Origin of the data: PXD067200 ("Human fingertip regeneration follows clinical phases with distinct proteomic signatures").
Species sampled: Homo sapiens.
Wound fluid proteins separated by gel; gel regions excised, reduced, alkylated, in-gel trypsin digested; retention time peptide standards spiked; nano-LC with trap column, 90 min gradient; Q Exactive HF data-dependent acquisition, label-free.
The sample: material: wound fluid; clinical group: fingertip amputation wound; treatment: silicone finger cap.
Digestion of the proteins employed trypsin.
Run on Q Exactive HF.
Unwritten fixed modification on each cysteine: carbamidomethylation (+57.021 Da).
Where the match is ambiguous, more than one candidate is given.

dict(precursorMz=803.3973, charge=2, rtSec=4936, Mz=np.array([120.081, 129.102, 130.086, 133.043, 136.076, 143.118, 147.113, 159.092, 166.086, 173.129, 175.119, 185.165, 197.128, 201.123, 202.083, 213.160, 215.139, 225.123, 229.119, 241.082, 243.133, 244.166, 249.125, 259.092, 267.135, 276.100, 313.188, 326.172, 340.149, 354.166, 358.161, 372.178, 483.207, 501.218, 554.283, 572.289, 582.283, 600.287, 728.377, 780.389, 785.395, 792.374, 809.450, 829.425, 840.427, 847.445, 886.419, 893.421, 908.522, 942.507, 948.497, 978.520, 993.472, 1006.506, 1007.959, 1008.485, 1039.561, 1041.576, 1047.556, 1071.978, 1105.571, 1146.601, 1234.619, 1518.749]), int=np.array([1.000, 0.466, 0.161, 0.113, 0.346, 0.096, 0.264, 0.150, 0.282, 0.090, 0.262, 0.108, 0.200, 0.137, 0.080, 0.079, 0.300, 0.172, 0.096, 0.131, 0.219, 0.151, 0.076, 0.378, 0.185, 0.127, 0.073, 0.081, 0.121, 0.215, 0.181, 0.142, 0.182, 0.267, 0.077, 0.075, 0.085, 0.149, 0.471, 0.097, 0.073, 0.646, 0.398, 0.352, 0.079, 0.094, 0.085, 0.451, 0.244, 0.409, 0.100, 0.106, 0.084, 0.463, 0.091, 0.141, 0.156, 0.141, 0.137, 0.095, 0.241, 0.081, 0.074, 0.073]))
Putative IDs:
#1 EIEEVLTPEM(+15.99)LMR - 0.55
#2 EIEEVLTPEMLM(+15.99)R - 0.40
These differ only in where the modification sits.
Protein: Kallistatin (SERPINA4, P29622); Location: 288-300; Species: Homo sapiens
Fragment ions, assuming the first: 175.119: y1; 215.139: a2; 225.123: b2-H2O; 243.133: b2; 340.149: internal EEV-H2O; 354.166: b3-H2O; 358.161: internal EEV; 372.178: b3; 483.207: b4-H2O; 501.218: b4; 572.289: a5; 582.283: b5-H2O; 600.287: b5; 728.377: y6-CH4SO; 792.374: y6; 829.425: y7-CH4SO; 893.421: y7; 942.507: y8-CH4SO; 1006.506: y8; 1041.576: y9-CH4SO; 1105.571: y9; 1234.619: y10